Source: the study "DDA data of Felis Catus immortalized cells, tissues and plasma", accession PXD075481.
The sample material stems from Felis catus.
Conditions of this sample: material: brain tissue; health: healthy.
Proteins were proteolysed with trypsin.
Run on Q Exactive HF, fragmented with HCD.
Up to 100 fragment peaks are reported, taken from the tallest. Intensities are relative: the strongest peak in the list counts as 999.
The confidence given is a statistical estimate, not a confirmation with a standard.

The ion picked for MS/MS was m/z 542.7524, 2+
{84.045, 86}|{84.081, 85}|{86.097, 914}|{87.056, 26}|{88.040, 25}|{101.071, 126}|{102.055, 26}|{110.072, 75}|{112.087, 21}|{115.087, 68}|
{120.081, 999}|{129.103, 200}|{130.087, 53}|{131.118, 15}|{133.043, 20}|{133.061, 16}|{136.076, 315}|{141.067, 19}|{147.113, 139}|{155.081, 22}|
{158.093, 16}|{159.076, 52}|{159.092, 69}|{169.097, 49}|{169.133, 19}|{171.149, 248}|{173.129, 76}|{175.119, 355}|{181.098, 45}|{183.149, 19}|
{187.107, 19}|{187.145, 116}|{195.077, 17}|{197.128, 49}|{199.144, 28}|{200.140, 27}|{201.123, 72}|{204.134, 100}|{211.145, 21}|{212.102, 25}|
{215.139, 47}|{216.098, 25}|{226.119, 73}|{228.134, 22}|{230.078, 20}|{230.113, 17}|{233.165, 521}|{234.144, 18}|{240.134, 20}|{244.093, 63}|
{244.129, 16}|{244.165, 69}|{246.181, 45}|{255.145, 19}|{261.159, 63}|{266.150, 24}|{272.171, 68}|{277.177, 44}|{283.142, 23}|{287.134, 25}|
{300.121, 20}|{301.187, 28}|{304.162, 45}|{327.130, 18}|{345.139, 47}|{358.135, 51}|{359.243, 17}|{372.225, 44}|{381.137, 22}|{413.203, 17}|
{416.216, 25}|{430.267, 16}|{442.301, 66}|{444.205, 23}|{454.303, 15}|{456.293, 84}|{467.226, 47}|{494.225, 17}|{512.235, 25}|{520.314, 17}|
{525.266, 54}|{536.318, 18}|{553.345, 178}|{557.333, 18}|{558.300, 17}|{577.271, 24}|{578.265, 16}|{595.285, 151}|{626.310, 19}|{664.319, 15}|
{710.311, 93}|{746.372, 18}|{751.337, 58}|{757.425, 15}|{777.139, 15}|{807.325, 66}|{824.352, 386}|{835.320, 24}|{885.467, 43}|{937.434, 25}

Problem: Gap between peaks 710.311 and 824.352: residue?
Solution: That is a gap of 114.041, so it matches asparagine (N) (residue mass 114.043).

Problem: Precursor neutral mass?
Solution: Subtract 1.00728 from the m/z and multiply the result by 2: 1083.490 Da.

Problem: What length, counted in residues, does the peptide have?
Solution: A total of 8 residues.

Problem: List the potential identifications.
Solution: FINDQYER
Confidence: confident
Other candidates: none

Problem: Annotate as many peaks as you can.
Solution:
84.045,imm(E-H2O)
86.097,imm(L/I)
87.056,imm(N)
88.040,imm(D)
101.071,imm(Q)
102.055,imm(E)
112.087,imm(R-NH3)
120.081,imm(F)
136.076,imm(Y)
158.093,y1-NH3+
175.119,y1+
200.140,IN-CO internal
216.098,DQ-CO internal
228.134,IN internal
230.078,ND internal
233.165,a2+
244.093,DQ internal
261.159,b2+
287.134,y2-NH3+
304.162,y2+
358.135,NDQ internal
467.226,y3+
577.271,y4-H2O+
595.285,y4+
710.311,y5+
807.325,y6-NH3+
824.352,y6+
937.434,y7+

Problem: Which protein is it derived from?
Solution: Septin-type G domain-containing protein (SEPTIN9, A0ABI8A1R4), residues 450 to 457.

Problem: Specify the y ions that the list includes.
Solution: y1, y2, y3, y4, y5, y6 and y7.

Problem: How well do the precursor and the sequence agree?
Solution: Error in ppm: -7.6 (calculated m/z 542.7565).